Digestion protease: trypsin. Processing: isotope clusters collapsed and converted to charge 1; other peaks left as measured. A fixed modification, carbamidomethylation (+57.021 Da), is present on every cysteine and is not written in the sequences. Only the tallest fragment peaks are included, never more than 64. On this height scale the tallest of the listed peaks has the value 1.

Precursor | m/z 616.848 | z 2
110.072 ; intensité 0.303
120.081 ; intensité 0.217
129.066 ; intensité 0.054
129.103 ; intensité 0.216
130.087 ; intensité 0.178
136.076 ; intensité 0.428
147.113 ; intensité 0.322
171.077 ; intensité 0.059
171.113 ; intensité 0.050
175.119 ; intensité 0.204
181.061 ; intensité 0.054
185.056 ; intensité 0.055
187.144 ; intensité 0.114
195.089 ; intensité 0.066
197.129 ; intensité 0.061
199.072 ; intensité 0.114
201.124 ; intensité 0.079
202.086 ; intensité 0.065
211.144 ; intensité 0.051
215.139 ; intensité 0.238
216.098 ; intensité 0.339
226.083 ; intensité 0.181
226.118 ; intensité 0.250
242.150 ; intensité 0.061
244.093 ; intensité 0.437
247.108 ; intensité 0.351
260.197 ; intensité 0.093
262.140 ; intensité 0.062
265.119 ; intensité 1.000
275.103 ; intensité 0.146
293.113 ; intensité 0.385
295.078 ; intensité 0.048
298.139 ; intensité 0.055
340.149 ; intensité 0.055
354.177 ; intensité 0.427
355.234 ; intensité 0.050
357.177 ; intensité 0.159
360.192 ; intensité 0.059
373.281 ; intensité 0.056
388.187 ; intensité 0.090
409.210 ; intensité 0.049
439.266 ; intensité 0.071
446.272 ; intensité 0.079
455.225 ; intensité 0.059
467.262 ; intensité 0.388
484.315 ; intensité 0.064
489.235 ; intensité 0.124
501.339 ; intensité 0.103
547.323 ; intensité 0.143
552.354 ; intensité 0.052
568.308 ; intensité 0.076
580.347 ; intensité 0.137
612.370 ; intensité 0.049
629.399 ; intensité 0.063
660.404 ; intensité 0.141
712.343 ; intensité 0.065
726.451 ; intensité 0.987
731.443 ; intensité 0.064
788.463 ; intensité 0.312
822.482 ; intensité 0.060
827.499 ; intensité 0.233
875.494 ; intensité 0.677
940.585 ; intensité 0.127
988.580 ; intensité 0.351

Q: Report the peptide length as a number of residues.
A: 10 residues long.

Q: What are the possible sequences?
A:
1) EYLTPQQLIK: almost certain

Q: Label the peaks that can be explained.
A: 129.103 -> y1-18; 130.087 -> y1-17; 136.076 -> imm Y; 147.113 -> y1; 260.197 -> y2; 265.119 -> a2; 275.103 -> b2-18; 293.113 -> b2; 354.177 -> int. PQQ; 355.234 -> int. QLI; 373.281 -> y3; 388.187 -> b3-18; 455.225 -> int. TPQQ; 467.262 -> int. PQQL; 484.315 -> y4-17; 489.235 -> b4-18; 501.339 -> y4; 580.347 -> int. PQQLI; 612.370 -> y5-17; 629.399 -> y5; 726.451 -> y6; 827.499 -> y7; 940.585 -> y8

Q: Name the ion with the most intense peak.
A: Identity of m/z 265.119: a2 - the first 2 residues (EY), charge 1+, minus CO.

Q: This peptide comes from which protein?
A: E3 UFM1-protein ligase 1 homolog (SFRICE_013992, A0A2H1VZ84, Spodoptera frugiperda), residues 57 to 66; number of other genes with the same peptide: 1.

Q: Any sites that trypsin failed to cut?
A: Missed cleavages: none.